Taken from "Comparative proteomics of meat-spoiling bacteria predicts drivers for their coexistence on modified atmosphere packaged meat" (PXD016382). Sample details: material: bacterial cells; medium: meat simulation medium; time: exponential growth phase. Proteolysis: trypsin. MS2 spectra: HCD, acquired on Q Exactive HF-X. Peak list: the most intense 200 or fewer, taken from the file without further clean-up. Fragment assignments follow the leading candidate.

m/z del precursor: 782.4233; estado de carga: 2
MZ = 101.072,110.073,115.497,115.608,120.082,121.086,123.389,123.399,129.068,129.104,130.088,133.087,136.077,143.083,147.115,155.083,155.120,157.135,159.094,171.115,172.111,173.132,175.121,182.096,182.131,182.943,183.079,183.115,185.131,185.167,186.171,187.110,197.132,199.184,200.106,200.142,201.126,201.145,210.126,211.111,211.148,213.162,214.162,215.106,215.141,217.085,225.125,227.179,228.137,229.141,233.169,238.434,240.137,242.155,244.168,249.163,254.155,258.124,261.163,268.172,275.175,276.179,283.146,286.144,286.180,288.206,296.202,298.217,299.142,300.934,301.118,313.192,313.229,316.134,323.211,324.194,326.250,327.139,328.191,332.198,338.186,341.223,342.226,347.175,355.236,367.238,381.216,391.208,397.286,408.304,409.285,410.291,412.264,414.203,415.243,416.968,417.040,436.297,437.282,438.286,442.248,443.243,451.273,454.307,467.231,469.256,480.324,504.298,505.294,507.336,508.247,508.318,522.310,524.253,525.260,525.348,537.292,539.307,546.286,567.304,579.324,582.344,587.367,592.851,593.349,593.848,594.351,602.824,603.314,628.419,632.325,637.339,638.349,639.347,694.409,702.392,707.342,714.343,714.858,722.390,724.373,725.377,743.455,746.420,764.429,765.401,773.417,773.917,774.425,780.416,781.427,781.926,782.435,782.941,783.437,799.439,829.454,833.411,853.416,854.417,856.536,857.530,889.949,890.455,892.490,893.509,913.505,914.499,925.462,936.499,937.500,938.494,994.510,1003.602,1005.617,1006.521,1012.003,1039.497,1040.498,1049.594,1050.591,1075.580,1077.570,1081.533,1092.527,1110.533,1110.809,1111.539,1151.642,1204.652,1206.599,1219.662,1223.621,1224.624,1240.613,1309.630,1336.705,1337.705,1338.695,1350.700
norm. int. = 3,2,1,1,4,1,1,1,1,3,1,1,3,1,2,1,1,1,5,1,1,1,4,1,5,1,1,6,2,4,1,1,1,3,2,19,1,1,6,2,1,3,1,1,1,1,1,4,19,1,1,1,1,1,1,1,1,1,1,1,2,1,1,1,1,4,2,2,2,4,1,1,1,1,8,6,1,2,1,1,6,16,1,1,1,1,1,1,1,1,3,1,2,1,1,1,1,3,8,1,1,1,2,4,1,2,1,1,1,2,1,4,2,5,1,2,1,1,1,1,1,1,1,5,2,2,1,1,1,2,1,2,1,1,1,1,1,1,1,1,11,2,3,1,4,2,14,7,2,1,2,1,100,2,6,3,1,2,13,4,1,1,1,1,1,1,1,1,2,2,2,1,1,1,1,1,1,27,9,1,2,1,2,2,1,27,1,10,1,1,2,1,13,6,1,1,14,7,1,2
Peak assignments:
101.072 → a1
136.077 → Imm-Y
157.135 → internal LA-CO
159.094 → Imm-W
171.115 → internal LG
173.132 → internal SL-CO
175.121 → y1
183.115 → internal SL-H2O
185.131 → internal LA
185.167 → internal VL-CO
186.171 → internal VL-CO 13C
199.184 → internal LL-CO
200.142 → a2
201.126 → internal SL
201.145 → a2 13C
210.126 → b2-H2O
211.111 → b2-NH3
213.162 → internal VL
217.085 → internal ES
227.179 → internal LL
228.137 → b2
229.141 → b2 13C
298.217 → internal LLA
313.229 → a3
316.134 → internal WE
323.211 → b3-H2O
324.194 → b3-NH3
326.250 → internal VLL
338.186 → y2
341.223 → b3
342.226 → b3 13C
397.286 → internal VLLA
436.297 → b4-H2O
437.282 → b4-NH3
438.286 → b4-NH3 13C
454.307 → b4
467.231 → y3
507.336 → b5-H2O
508.318 → b5-NH3
524.253 → y4
525.260 → y4 13C
525.348 → b5
603.314 → y10-H2O 2+
637.339 → y5
707.342 → y6-NH3
724.373 → y6
725.377 → y6 13C
773.417 → prec-H2O 2+
773.917 → prec-H2O 2+ 13C
774.425 → prec-H2O 2+ 13C2
853.416 → y7
854.417 → y7 13C
1039.497 → y8
1040.498 → y8 13C
1092.527 → y9-H2O
1110.533 → y9
1111.539 → y9 13C
1206.599 → y10-NH3
1223.621 → y10
1224.624 → y10 13C
1336.705 → y11
1337.705 → y11 13C
Sequences that fit: {"QVLLAWESLGEYR": "secure, 99%"}
Share of listed intensity explained: 55%
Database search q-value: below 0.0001
Precursor neutral mass: 1562.832 Da